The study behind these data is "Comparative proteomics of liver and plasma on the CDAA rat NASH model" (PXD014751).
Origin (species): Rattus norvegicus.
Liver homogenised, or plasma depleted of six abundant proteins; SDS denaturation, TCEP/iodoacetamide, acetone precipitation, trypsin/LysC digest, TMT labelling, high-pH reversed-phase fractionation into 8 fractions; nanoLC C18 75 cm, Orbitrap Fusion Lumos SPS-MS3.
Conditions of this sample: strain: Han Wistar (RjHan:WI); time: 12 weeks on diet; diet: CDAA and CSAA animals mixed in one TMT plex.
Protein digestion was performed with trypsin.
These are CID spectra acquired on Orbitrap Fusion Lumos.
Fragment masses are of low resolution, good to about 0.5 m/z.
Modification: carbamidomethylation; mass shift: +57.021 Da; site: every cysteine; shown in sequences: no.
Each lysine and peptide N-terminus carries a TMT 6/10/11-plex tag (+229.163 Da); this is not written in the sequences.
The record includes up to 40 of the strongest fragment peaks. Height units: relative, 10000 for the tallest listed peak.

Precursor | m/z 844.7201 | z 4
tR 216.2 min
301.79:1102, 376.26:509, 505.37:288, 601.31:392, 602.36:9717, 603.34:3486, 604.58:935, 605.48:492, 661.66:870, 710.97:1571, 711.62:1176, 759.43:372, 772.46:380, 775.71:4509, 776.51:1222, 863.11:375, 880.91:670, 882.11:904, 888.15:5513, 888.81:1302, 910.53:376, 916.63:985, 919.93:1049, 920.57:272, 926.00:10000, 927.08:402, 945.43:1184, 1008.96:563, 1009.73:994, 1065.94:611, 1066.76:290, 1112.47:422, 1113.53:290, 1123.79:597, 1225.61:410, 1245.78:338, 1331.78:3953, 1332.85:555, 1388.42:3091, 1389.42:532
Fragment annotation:
y1	376.26
y2	505.37
y3	602.36
y3 2+	301.79
y5	772.46
b5	759.43
b10 2+	661.66
b11 2+	710.97
b12 2+	775.71
b14 2+	880.91
b15 2+	945.43
b16 2+	1008.96
b17 2+	1065.94
y3 isotope	603.34
Leading candidate: LLTTTPRPVIVEPLEQLDDEDGLPEK - 0.99
Mods: only the fixed ones; Formula: C145[13C]8H253N33[15N]2O49; Intensity explained: 41%; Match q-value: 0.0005; Protein: Splicing factor proline and glutamine rich (Sfpq, A0ABZ3NND6); Organism: Rattus norvegicus; Order not fixed by the main ion series: L1-T5, P6-I10, P13-L14, D18-D21, G22-L23